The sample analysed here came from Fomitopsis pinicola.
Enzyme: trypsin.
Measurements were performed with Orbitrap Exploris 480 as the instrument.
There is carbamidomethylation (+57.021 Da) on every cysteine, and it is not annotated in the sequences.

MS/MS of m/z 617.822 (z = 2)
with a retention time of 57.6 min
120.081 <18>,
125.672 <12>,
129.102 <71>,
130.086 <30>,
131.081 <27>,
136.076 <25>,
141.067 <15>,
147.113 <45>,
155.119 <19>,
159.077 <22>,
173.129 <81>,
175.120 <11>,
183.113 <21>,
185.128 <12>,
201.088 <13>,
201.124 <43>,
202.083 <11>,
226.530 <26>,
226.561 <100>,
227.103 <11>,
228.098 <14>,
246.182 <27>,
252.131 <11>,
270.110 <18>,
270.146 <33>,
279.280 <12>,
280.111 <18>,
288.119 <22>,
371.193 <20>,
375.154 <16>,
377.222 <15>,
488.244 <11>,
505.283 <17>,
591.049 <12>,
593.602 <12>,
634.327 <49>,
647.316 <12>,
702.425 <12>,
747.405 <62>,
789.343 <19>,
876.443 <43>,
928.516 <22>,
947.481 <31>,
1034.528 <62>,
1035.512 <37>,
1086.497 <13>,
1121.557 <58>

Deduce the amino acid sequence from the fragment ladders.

The precursor ion at m/z 617.822 carries charge 2+, so its neutral mass is 1233.629 Da.

In the y series, reading runs from the C-terminus and begins at water plus a proton (19.018):
y1 147.113: +128.095 = K
y2 246.182: +99.069 = V
y3 377.222: +131.040 = M
y4 505.283: +128.061 = Q
y5 634.327: +129.044 = E
y6 747.405: +113.078 = L/I
y7 876.443: +129.038 = E
y8 947.481: +71.038 = A
y9 1034.528: +87.047 = S
y10 1121.557: +87.029 = S
End of the y ladder to MH+: 113.08 = L/I

b series read N-terminus first; origin at a proton (1.007):
b2 201.124: +200.117 = maybe L/I + S, or T + V; order not shown
b 488.244: +287.120 = maybe T + W; order not shown

Match: LSSAEIEQMVK, calculated mass 1233.627 Da. The steps do not tell L from I, so the letters chosen there are not shown by the ladders.

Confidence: almost certain
Ion assignments: 147.113 = y1, 246.182 = y2, 377.222 = y3, 505.283 = y4, 634.327 = y5, 747.405 = y6, 876.443 = y7, 947.481 = y8, 1034.528 = y9, 1121.557 = y10, 201.124 = b2, 488.244 = b5, 129.102 = y1-H2O, 130.086 = y1-NH3, 183.113 = b2-H2O, 270.146 = b3-H2O, 173.129 = a2, 131.081 = internal SA-CO, 141.067 = internal SA-H2O, 159.077 = internal SA, 201.088 = internal AE, 270.110 = internal SAE-H2O, 288.119 = internal SAE, 371.193 = internal IEQ, 375.154 = internal SSAE